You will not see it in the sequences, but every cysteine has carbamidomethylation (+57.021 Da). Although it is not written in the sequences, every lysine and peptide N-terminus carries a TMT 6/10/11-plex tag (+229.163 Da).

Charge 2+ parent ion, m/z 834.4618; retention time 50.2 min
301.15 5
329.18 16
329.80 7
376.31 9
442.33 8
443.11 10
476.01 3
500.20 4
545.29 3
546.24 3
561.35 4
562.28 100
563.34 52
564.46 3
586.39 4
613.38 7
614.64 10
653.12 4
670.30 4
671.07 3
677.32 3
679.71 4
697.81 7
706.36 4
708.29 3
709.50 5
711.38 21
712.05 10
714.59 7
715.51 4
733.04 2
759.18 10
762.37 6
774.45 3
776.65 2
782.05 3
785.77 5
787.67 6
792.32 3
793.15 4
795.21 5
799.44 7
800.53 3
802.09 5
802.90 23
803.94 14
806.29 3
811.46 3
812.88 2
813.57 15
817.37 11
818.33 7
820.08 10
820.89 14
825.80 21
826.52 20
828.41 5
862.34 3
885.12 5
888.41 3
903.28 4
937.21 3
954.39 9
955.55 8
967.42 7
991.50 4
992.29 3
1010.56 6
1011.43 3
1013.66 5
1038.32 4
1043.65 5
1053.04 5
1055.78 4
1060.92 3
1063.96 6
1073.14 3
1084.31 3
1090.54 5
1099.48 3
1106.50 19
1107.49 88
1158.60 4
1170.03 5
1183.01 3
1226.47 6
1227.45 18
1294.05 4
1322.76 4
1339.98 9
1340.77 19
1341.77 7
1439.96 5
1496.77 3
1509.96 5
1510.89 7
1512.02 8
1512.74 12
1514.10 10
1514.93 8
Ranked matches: {"VIGNTNYDWK": 0.99}
Modifications: only the fixed ones | Theoretical neutral mass: 1666.9085 Da | Error: +0.4 ppm | Intensity explained: 23%
Fragment annotation:
| m/z | ion |
|---|---|
| 301.15 | a1 |
| 329.18 | b1 |
| 376.31 | y1 |
| 442.33 | b2 |
| 545.29 | y2-NH3 |
| 562.28 | y2 |
| 613.38 | b4 |
| 670.30 | y9++ |
| 677.32 | y3 |
| 811.46 | b6-NH3 |
| 828.41 | b6 |
| 954.39 | y5 |
| 991.50 | b7 |
| 1106.50 | b8 |
| 1226.47 | y8 |

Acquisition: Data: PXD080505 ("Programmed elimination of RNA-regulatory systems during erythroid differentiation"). The study's record names Homo sapiens and Mus musculus. Sample conditions: material: sorted blood reticulocytes; method: TMT multiplexed, SPS-MS3 with FAIMS; fraction: BPRP fraction 12. The digestion used trypsin. The experiment used CID for fragmentation. Expect fragment mass errors of up to 0.5 m/z.